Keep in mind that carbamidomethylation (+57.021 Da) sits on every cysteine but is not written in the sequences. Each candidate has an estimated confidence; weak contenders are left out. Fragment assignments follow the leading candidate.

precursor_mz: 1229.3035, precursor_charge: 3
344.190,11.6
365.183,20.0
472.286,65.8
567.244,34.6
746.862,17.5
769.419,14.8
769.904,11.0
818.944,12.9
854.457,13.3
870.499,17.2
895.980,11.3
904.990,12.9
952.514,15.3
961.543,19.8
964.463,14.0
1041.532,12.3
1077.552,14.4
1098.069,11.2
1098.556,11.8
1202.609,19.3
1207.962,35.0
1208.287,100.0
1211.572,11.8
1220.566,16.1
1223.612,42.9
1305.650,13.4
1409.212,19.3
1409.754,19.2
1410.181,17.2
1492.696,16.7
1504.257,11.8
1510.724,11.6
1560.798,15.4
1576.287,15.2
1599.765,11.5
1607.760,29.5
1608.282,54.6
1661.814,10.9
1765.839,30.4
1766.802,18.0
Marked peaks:
  1208.287 p-CH4SO 3+ 13C
  472.286 b4
  1223.612 p-NH3 3+
  1207.962 p-CH4SO 3+
  567.244 y5
  365.183 y3
  961.543 b18 2+
  1409.754 b13
  746.862 y14 2+
  870.499 b8
  1492.696 y14
  952.514 b18-H2O 2+
  769.419 b14 2+
  1077.552 y10
  964.463 y9
  854.457 b16 2+
  904.990 b17 2+
  818.944 b15 2+
  344.190 b3
  895.980 b17-H2O 2+
Assignment: KQSKPVTTPEEIAQVATISANGDKDIGNIISDAM[Oxidation]K
Confidence: 90%
Mods: oxidation on M34
Mass error: +0.2 ppm
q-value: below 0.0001
Organism: Mus musculus

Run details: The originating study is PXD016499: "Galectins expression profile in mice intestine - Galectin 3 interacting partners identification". This one is from Mus musculus. Recorded for this sample: strain: C57BL/6; material: jejunum enterocytes. Digest: trypsin. Fragmentation: HCD.